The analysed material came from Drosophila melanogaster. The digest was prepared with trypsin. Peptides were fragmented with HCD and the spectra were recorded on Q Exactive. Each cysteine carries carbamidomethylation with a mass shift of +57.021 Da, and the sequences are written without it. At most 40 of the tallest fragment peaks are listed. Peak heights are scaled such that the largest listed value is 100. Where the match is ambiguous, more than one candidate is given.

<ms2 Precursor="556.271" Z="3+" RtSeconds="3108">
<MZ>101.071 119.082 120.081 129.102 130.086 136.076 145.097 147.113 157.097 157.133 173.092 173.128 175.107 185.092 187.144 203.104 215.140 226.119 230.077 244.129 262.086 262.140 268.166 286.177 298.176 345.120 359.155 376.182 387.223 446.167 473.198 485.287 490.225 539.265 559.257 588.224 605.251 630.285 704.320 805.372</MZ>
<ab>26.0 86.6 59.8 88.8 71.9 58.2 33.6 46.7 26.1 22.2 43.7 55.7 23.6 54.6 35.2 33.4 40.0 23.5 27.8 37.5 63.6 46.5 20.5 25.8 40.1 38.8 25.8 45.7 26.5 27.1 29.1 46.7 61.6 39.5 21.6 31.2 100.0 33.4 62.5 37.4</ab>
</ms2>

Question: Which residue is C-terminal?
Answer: Lysine, i.e. K.

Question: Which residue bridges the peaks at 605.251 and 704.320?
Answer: Subtraction gives 99.069, which matches the residue mass of valine (V) (99.068).

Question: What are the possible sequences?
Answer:
#1 TCTTLALTTVDNNDK | 0.99

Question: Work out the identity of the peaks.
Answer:
| m/z | ion |
|---|---|
| 147.113 | y1 |
| 262.140 | y2 |
| 376.182 | y3 |
| 490.225 | y4 |
| 605.251 | y5 |
| 704.320 | y6 |
| 805.372 | y7 |
| 262.086 | b2 |
| 129.102 | y1-H2O |
| 130.086 | y1-NH3 |
| 244.129 | y2-H2O |
| 359.155 | y3-NH3 |
| 473.198 | y4-NH3 |
| 588.224 | y5-NH3 |
| 345.120 | b3-H2O |
| 446.167 | b4-H2O |
| 559.257 | b5-H2O |
| 630.285 | b6-H2O |
| 175.107 | int. TT-CO |
| 185.092 | int. TT-H2O |
| 187.144 | int. TL-CO |
| 203.104 | int. TT |
| 215.140 | int. TL |
| 230.077 | int. DN |
| 268.166 | int. TLA-H2O |
| 286.177 | int. TLA |
| 387.223 | int. TTLA |

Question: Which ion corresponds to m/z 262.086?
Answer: That's b2 at m/z 262.086, in other words the first 2 residues (TC), charge 1+.

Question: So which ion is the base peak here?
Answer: At m/z 605.251: y5, corresponding to the last 5 residues (DNNDK), charge 1+.

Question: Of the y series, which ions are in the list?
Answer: y1, y2, y3, y4, y5, y6 and y7.

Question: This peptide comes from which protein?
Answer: Large ribosomal subunit protein eL8 (RpL7A, P46223), residues 203 to 217.